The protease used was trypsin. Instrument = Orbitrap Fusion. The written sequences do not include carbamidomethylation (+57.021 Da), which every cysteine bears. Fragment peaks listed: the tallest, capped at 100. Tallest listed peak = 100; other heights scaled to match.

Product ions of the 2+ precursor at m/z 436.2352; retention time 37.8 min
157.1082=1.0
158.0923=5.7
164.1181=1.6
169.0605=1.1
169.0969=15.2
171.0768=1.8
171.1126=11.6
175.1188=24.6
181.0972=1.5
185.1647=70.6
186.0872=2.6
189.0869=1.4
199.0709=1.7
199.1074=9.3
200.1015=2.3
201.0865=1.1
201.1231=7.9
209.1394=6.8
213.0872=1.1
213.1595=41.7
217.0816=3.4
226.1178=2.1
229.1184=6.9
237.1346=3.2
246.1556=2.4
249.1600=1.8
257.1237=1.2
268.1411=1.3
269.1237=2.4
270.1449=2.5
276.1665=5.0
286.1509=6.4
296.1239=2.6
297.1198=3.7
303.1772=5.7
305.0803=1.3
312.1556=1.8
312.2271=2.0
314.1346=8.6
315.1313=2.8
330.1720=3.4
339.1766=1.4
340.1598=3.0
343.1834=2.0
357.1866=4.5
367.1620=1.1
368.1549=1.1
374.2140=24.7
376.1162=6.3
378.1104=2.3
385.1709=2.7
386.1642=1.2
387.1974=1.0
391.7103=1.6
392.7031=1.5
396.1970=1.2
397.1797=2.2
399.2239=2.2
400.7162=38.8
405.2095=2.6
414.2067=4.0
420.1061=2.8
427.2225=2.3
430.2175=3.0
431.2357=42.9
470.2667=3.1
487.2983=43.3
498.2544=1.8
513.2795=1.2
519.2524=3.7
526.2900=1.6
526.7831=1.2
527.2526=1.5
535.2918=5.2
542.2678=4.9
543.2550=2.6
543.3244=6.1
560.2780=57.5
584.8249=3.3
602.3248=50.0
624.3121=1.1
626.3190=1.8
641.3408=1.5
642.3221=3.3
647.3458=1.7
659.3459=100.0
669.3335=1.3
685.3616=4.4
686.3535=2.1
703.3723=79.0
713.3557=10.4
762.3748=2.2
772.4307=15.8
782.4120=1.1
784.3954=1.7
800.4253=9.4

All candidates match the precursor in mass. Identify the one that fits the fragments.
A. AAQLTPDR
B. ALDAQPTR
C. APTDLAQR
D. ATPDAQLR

Answer: C
Ion matches (b and y): 4 for A, 4 for B, 12 for C and 7 for D.

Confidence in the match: 0.99
Fragment assignments: 175.12 (y1) | 303.18 (y2) | 374.21 (y3) | 487.30 (y4) | 602.32 (y5) | 703.37 (y6) | 800.43 (y7) | 400.72 (y7++) | 169.10 (b2) | 270.14 (b3) | 385.17 (b4) | 498.25 (b5) | 157.11 (y1-H2O) | 158.09 (y1-NH3) | 286.15 (y2-NH3) | 357.19 (y3-NH3) | 470.27 (y4-NH3) | 685.36 (y6-H2O) | 343.18 (y6-H2O++) | 782.41 (y7-H2O) | 391.71 (y7-H2O++) | 367.16 (b4-H2O) | 296.12 (int PTD-H2O) | 314.13 (int PTD)
Probable co-eluting peptide: VLVEGQAR (2+, m/z 436.25): 213.16 (b2) | 246.16 (y2) | 312.23 (b3) | 431.24 (y4) | 560.28 (y5) | 659.35 (y6) | 772.43 (y7)